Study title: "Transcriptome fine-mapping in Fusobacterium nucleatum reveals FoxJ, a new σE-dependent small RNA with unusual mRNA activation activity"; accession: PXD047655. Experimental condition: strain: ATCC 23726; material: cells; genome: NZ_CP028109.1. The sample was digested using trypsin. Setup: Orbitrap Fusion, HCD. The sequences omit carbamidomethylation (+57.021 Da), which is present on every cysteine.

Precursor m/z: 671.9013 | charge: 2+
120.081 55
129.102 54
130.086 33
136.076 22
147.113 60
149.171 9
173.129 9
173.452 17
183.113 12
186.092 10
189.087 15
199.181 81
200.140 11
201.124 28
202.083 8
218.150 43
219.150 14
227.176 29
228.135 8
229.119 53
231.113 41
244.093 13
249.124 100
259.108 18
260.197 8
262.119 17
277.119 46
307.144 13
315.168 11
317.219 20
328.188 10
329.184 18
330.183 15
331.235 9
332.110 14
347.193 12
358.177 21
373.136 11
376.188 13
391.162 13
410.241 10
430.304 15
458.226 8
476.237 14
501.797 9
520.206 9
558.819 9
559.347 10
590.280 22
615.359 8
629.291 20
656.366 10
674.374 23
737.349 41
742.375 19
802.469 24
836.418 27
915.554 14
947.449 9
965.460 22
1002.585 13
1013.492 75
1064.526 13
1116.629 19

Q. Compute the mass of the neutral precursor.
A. 1341.788 Da; that is (m/z − 1.00728) times 2.

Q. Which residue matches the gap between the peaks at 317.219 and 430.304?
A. The gap equals 113.085 and corresponds to leucine or isoleucine (L/I), which has a residue mass of 113.084.

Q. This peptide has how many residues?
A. A total of 12 residues.

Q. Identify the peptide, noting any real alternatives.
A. LLNSLKDEIGLK (prob. 99%)

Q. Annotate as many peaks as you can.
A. y1 (147.113), y2 (260.197), y3 (317.219), y4 (430.304), y5 (559.347), y6 (674.374), y7 (802.469), y8 (915.554), y9 (1002.585), y9^2 (501.797), y10 (1116.629), y10^2 (558.819), y11^2 (615.359), b2 (227.176), y1-H2O (129.102), y1-NH3 (130.086), y6-H2O (656.366), b4-H2O (410.241), a2 (199.181), internal LNS (315.168)

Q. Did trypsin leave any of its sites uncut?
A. 1, located after K6.

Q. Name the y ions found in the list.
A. y1, y2, y3, y4, y5, y6, y7, y8, y9, y10 and y11.

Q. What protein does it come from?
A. Glutamate--tRNA ligase (gltX, Q8RDZ8), residues 415 to 426.

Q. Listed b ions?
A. b2.